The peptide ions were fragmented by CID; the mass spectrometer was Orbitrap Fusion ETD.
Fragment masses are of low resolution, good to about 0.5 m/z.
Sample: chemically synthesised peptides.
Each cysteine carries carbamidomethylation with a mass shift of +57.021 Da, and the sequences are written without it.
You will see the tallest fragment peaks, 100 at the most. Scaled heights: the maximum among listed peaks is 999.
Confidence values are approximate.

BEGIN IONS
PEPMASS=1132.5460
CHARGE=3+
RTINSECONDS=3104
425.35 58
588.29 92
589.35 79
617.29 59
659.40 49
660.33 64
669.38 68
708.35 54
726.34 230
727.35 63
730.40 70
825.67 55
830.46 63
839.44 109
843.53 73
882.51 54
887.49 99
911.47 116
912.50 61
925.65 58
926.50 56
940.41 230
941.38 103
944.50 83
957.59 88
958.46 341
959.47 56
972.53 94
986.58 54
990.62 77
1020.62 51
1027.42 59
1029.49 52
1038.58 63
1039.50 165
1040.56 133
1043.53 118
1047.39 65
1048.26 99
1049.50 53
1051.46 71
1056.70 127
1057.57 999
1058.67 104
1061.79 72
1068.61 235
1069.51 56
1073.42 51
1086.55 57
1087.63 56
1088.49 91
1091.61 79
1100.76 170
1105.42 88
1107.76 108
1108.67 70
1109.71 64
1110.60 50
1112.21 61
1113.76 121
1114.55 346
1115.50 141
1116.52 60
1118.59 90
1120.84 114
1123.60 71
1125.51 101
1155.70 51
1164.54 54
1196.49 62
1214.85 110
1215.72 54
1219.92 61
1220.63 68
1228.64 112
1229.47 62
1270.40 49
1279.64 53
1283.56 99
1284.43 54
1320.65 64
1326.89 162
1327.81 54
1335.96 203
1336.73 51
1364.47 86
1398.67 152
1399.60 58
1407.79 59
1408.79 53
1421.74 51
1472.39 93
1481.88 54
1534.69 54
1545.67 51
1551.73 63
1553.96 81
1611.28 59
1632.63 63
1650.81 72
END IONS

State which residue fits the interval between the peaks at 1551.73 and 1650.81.
The peaks are 99.08 apart, matching valine (V) with residue mass 99.07.

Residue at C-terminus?
It is arginine (R).

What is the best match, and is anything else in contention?
LHLLQWEEDSNSVVLSFDSAGQTLGSEYDR
Chance of being right: 90%

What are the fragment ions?
669.38 -> y5, 708.35 -> y6-H2O, 726.34 -> y6, 727.35 -> y6 isotope, 839.44 -> y7, 882.51 -> b15++, 940.41 -> y8, 941.38 -> y8 isotope, 972.53 -> y18++, 1048.26 -> b18-H2O++, 1051.46 -> y9-NH3, 1068.61 -> y9, 1069.51 -> y9 isotope, 1100.76 -> b19++, 1107.76 -> y21-H2O++, 1125.51 -> y10, 1196.49 -> y11, 1228.64 -> b22++, 1283.56 -> y12, 1284.43 -> y12 isotope, 1326.89 -> b24-H2O++, 1335.96 -> b24++, 1364.47 -> b25++, 1398.67 -> y13, 1399.60 -> y13 isotope, 1407.79 -> b26++, 1472.39 -> b27++, 1545.67 -> y14, 1551.73 -> b13, 1553.96 -> b28++, 1611.28 -> b29++, 1650.81 -> b14